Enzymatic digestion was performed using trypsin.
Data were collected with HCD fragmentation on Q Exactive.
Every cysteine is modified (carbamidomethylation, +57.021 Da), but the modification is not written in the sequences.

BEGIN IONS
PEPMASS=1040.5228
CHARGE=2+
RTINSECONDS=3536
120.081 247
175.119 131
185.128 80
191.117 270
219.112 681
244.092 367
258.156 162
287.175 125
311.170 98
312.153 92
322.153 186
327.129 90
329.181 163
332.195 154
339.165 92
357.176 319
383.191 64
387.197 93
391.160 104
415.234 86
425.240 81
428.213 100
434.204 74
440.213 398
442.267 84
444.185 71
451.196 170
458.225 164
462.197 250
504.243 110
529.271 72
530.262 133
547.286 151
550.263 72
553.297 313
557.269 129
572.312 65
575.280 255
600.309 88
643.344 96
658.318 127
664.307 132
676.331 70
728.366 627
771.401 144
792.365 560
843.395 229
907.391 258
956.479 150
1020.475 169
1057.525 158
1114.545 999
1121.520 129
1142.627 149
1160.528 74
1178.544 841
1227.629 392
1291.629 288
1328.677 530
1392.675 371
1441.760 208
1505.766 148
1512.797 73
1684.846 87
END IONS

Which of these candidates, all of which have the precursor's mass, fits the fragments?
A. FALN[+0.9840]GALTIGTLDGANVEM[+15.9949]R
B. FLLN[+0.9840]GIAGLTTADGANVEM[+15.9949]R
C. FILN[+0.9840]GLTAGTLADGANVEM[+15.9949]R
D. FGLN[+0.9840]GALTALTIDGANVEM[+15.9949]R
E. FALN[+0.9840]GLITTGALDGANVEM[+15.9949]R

Answer A: FALN[+0.9840]GALTIGTLDGANVEM[+15.9949]R. Matched ions (b and y): 17 for A, 7 for B, 7 for C, 9 for D and 11 for E.

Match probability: 0.98
Assignments: 120.08 imm(F), 175.12 y1, 185.13 internal AL, 191.12 a2, 219.11 b2, 244.09 internal N[+0.9840]GA, 258.16 y2-CH4SO, 322.15 y2, 332.20 b3, 357.18 internal ALN[+0.9840]G, 387.20 y3-CH4SO, 451.20 y3, 504.24 b5, 547.29 a6, 550.26 y4, 557.27 b6-H2O, 575.28 b6, 600.31 y5-CH4SO, 664.31 y5, 728.37 y7-CH4SO, 771.40 b8-H2O, 792.37 y7, 843.40 y8-CH4SO, 907.39 y8, 956.48 y9-CH4SO, 1020.48 y9, 1057.53 y10-CH4SO, 1114.55 y11-CH4SO, 1121.52 y10, 1160.53 y11-H2O, 1178.54 y11, 1227.63 y12-CH4SO, 1291.63 y12, 1328.68 b14-NH3, 1392.68 y13, 1441.76 y14-CH4SO, 1505.77 y14, 1512.80 y15-CH4SO, 1684.85 y17-CH4SO